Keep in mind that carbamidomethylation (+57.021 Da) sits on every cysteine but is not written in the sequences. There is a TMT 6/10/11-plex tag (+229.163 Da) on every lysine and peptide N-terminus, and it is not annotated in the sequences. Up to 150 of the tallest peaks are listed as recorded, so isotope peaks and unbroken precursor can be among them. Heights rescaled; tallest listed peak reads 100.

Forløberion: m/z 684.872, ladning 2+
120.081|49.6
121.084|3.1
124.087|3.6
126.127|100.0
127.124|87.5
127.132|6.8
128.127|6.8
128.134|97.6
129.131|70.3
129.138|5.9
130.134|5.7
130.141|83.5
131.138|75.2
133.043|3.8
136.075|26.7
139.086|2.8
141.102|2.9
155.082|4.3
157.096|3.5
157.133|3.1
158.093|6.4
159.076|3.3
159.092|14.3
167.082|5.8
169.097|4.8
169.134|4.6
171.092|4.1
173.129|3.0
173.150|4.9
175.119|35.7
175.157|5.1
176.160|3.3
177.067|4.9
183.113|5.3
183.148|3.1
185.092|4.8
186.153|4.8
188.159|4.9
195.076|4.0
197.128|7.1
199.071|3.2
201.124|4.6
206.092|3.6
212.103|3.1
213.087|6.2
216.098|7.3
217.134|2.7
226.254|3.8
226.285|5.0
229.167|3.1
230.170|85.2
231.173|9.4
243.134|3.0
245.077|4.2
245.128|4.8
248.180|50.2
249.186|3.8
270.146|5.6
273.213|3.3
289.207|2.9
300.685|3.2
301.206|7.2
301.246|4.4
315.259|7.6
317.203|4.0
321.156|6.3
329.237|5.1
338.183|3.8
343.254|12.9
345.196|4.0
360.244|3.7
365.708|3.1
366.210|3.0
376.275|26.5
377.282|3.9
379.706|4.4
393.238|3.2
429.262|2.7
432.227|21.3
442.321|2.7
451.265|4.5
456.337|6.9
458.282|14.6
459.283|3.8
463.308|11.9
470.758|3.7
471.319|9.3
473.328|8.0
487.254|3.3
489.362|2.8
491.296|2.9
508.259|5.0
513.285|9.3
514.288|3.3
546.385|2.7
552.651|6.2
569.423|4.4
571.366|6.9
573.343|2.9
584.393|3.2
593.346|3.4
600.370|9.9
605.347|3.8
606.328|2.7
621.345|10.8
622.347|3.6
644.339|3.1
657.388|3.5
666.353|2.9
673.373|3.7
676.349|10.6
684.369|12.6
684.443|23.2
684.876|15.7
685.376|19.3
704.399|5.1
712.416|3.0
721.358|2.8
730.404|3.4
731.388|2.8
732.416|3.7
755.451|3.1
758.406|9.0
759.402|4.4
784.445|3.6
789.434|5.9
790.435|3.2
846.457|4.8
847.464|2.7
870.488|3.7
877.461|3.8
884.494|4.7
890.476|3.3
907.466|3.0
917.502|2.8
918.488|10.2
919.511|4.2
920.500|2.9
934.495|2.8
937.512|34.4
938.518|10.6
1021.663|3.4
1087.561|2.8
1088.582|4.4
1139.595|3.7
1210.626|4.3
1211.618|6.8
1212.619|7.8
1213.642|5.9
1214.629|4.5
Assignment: SDPFLELYR
Assignment confidence: very strong
Alternative assignments: none
Molecular formula: C61[13C]4H98N13[15N]O18
Calculated mass: 1367.7288 Da
Explained intensity: 57%
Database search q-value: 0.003
Protein: Copine-7 (CPNE7, Q9UBL6)
Location: 250-258
Fragment ions: F immonium = 120.081, F immonium iso1 = 121.084, reporter = 126.127, reporter = 127.124, reporter = 127.132, reporter = 128.127, reporter = 128.134, reporter = 129.131, reporter = 129.138, reporter = 130.134, reporter = 130.141, reporter = 131.138, Y immonium = 136.075, y1-NH3 = 158.093, y1 = 175.119, tag ion = 230.170, tag ion iso1 = 231.173, a1 = 289.207, b1 = 317.203, y2-NH3 = 321.156, y2 = 338.183, b2 = 432.227, y3 = 451.265, int PFLE = 487.254, b4 = 676.349, b5 = 789.434, b5 iso1 = 790.435, a6 = 890.476, b6 = 918.488, y7-H2O = 919.511, y7-NH3 = 920.500, y7 = 937.512, y7 iso1 = 938.518

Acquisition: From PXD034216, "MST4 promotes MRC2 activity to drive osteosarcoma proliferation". The specimen is from Homo sapiens. Conditions of this sample: strain: SaOS-2; material: osteosarcoma cells; tmt mix: MST4 overexpression and empty vector control, three replicates each. Cleaved with trypsin. Instrument and fragmentation method: Orbitrap Fusion, HCD.